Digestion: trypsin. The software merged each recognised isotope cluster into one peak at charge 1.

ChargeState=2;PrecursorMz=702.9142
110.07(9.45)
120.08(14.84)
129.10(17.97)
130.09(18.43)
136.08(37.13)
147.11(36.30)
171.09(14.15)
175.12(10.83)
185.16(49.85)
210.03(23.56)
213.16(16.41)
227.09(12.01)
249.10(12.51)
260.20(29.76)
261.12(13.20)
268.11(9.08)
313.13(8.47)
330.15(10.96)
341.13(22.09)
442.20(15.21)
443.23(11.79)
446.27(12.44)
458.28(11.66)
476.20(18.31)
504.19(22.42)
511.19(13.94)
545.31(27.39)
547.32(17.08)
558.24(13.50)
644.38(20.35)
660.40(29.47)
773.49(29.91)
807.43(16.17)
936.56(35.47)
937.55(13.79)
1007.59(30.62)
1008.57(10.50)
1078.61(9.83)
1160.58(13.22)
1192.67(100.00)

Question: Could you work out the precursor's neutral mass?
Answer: 1403.814 Da = 2 × (m/z − 1.00728).

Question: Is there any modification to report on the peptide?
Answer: The answer is no.

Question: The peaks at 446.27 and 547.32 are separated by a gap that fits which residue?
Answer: The spacing comes out at 101.05. That corresponds to threonine (T), residue mass 101.05.

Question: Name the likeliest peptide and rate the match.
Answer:
  VLGGAAYLLTGLTR, 0.99

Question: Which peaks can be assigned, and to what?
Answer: y12+ = 1192.67; a2+ = 185.16; imm Y = 136.08; y8+ = 936.56; y9+ = 1007.59; y7+ = 773.49; y6+ = 660.40; y13-H2O++ = 644.38; y5+ = 547.32; b2+ = 213.16; y4+ = 446.27; y1+ = 175.12; y10+ = 1078.61

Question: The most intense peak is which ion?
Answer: It is y12+ at m/z 1192.67: the last 12 residues (GGAAYLLTGLTR), charge 1+.